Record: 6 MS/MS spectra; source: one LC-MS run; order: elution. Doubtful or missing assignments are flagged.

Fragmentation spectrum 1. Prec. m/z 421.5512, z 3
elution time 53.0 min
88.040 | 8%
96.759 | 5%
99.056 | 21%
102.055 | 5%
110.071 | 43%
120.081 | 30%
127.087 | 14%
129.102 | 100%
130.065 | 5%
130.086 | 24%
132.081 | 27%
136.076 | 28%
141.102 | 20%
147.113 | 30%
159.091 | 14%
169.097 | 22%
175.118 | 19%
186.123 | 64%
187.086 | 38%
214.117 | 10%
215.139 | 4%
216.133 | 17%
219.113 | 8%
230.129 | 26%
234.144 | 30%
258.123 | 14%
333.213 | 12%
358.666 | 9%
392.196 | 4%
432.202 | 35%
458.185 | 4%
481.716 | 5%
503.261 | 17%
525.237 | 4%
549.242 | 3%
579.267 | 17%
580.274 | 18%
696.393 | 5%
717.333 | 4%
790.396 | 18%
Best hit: unknown

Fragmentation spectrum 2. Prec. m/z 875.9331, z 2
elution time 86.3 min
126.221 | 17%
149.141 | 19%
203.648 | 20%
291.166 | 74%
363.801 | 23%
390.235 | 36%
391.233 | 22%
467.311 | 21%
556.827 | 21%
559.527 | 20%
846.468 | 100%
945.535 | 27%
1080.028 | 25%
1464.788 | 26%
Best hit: SSNNNSTTVTNLQVSGK (confidence 0.90)
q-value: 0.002; Protein match: Histone deacetylase interacting domain-containing protein (TRIADDRAFT_52359, B3RI28); Order not shown by the fragments: S1-T8, T10-Q13, S15-K17
Labelled peaks:
ion	m/z
y3	291.166
y4	390.235
y8	846.468
y9	945.535

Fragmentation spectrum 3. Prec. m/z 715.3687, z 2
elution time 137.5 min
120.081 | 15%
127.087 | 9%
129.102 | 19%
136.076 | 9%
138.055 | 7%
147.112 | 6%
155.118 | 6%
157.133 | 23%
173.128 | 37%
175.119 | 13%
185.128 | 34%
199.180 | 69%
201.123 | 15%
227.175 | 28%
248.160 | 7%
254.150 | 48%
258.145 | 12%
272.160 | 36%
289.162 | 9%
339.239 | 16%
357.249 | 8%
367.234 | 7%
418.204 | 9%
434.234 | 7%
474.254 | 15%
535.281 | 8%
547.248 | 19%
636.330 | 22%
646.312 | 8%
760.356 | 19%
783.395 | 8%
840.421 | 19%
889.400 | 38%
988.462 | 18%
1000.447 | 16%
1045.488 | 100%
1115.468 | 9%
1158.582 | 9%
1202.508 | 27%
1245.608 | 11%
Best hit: no peptide assigned

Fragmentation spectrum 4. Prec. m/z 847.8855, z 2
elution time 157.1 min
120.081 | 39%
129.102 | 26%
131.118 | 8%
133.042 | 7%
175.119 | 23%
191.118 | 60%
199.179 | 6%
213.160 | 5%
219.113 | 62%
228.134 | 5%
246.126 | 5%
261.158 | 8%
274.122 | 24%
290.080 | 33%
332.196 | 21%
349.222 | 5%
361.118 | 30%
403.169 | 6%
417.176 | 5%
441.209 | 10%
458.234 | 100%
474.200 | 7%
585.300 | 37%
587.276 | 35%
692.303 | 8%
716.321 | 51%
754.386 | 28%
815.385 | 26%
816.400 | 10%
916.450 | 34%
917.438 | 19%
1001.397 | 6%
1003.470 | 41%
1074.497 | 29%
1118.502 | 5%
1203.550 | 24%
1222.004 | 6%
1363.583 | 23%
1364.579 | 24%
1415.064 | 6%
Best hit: no peptide assigned

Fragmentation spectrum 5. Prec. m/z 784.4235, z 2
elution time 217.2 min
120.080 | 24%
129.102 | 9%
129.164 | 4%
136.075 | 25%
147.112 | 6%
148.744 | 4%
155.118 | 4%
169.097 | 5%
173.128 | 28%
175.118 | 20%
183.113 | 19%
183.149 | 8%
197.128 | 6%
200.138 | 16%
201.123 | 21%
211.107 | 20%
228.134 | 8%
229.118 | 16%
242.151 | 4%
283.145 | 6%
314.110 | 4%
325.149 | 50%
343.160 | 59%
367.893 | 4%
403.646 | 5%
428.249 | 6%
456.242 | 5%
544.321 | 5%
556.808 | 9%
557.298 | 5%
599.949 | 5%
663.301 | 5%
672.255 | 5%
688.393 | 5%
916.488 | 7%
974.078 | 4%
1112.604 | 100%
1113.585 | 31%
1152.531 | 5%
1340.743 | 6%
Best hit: EVNIPVSDAVAANIR (confidence 0.85); other (confidence 0.15)
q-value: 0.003; Protein match: MIF4G domain-containing protein (TRIADDRAFT_24207, B3RUL5); Order not shown by the fragments: E1-V2, P5-V6, S7-V10, A11-I14
Labelled peaks:
ion	m/z
y1	175.118
y5	544.321
y9	916.488
y11	1112.604
y11++	556.808
b2	229.118
b3	343.160
b4	456.242
b2-H2O	211.107
b3-H2O	325.149
a2	201.123
a4	428.249
int PV	197.128
int NI-CO	200.138
int NI	228.134
int AVA	242.151

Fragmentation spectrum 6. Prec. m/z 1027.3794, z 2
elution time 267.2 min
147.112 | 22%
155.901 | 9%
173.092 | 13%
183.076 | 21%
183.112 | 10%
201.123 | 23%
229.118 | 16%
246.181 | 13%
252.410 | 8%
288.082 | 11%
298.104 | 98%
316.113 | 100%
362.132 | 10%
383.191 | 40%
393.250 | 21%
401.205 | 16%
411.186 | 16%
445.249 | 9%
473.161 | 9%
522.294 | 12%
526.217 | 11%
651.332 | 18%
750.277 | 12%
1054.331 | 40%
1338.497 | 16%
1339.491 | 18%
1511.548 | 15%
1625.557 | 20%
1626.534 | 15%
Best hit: unknown

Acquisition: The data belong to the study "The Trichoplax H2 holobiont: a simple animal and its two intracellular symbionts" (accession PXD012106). The sample analysed here came from Trichoplax sp. H2. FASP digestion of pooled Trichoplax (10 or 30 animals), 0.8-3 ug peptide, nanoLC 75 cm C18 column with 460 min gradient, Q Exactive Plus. Sample conditions: material: whole animals. The protease used was trypsin. Which fragmentation method? HCD.